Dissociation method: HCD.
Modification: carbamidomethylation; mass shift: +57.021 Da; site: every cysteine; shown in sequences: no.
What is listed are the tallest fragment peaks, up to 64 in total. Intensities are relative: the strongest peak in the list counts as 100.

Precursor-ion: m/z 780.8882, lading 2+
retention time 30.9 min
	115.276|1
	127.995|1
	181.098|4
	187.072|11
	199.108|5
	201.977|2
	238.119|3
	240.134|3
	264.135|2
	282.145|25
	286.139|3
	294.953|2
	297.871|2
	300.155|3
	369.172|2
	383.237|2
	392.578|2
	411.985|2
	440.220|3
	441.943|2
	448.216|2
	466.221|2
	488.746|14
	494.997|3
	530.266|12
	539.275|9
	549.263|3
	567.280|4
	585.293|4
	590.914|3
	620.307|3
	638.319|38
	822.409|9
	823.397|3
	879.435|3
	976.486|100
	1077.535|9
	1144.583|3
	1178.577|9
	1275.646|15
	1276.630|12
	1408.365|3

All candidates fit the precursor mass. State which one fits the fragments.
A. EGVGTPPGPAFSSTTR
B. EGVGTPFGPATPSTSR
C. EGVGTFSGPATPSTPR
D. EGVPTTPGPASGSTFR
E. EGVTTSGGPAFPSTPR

It is D, EGVPTTPGPASGSTFR.

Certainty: 99%
What each peak is: 976.486 = y10+, 638.319 = y13++, 282.145 = internal PTT-H2O, 1275.646 = y13+, 488.746 = y10++, 530.266 = y11-H2O++, 187.072 = b2+, 822.409 = y8+, 1077.535 = y11+, 539.275 = y11++, 1178.577 = y12+, 199.108 = internal PT, 181.098 = internal PT-H2O, 567.280 = y5+, 585.293 = b6+, 300.155 = internal PTT, 879.435 = y9+, 286.139 = b3+, 440.220 = y9++, 466.221 = b5-H2O+